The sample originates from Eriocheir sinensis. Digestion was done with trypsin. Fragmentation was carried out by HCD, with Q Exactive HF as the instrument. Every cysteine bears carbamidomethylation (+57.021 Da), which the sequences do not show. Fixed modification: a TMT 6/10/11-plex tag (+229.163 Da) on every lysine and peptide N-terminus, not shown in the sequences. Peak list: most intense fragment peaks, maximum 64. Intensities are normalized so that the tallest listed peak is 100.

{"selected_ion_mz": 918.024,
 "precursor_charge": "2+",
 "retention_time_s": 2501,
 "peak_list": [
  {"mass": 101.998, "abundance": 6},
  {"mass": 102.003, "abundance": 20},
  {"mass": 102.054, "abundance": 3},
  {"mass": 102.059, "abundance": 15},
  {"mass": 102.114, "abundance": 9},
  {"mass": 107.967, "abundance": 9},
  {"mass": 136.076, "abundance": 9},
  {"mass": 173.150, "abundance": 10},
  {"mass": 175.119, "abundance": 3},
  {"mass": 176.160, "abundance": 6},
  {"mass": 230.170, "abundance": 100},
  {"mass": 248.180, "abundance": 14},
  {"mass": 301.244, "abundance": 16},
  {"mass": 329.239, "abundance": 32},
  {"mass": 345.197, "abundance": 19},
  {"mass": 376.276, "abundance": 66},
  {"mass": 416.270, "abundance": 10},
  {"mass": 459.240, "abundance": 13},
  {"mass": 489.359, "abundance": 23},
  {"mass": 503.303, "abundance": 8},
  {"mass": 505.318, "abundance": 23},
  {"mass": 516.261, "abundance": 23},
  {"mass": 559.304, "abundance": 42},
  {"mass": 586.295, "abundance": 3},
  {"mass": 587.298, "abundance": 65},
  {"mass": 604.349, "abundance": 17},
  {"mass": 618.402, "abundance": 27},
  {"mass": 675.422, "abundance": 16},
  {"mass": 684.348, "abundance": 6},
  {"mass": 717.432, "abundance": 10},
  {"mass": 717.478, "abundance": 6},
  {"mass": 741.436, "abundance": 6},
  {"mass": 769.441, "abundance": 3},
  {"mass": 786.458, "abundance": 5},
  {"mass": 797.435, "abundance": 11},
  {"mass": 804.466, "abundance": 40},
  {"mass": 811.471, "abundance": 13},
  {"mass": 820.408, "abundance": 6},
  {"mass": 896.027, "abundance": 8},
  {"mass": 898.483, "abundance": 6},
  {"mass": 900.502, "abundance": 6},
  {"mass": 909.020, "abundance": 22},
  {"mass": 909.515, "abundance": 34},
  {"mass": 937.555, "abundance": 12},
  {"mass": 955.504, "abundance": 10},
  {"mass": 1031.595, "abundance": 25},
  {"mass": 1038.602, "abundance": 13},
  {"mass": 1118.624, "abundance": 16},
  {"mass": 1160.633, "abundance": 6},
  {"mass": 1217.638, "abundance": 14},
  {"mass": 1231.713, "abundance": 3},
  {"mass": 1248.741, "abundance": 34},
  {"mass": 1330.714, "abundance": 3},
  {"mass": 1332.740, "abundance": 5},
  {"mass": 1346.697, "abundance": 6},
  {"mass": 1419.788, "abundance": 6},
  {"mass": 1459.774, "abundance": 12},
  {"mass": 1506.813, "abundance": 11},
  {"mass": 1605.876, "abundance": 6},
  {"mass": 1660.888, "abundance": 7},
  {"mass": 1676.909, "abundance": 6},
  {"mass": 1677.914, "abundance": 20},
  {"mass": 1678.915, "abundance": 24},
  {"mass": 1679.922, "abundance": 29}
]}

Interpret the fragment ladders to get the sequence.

From precursor m/z 918.024 and charge 2+, the neutral mass comes to 1834.033 Da.

Start at 19.018 (water plus a proton) and follow the y series from the C-terminus:
y1 376.276: +357.258 = K(+229.16)
y2 489.359: +113.083 = L/I
y3 618.402: +129.043 = E
y4 675.422: +57.020 = G
y(n) 1118.624: +443.202 = an open gap
y(n) 1231.713: +113.089 = L/I
y(n) 1419.788: +188.075 = possibly G + M, or S + T (order not shown)
y(n) 1506.813: +87.025 = S
Going from the last y ion to the whole peptide (MH+): 328.23 = V with the terminal +229.16

b series from the N-terminal end, starting value H+ (1.007):
b1 329.239: +328.232 = V with the terminal +229.16
b2 416.270: +87.031 = S
b3 503.303: +87.033 = S
b4 604.349: +101.046 = T
b5 717.432: +113.083 = L/I
b6 804.466: +87.034 = S
b8 1031.595: +227.129 = possibly A + R, or L/I + N, or Q + V (order not shown)
b9 1160.633: +129.038 = E
b(n) 1346.697: +186.064 = possibly W, or A + D, or E + G (order not shown)
b(n) 1459.774: +113.077 = L/I
Interval from the last b ion to the full peptide (MH+ less H2O): 357.26 = K(+229.16)

What the steps support is VSSTLS<227.129>EGELK; they leave the rest open. L is written for L/I.

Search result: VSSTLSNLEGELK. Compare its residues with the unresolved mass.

NL accounts for the 227.129 gap (calc. 227.127).
Whole peptide: calculated 1834.045 Da, measured 1834.033.

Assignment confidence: firm
Fragment ions:
- 102.054: E immonium
- 230.170: cleaved tag
- 301.244: a1
- 329.239: b1
- 376.276: y1
- 416.270: b2
- 489.359: y2
- 503.303: b3
- 604.349: b4
- 618.402: y3
- 675.422: y4
- 717.432: b5
- 786.458: b6-H2O
- 804.466: b6
- 900.502: b7-H2O
- 909.020: parent-H2O++
- 909.515: parent-NH3++
- 1031.595: b8
- 1118.624: y8
- 1160.633: b9
- 1231.713: y9
- 1346.697: b11
- 1419.788: y11
- 1459.774: b12
- 1506.813: y12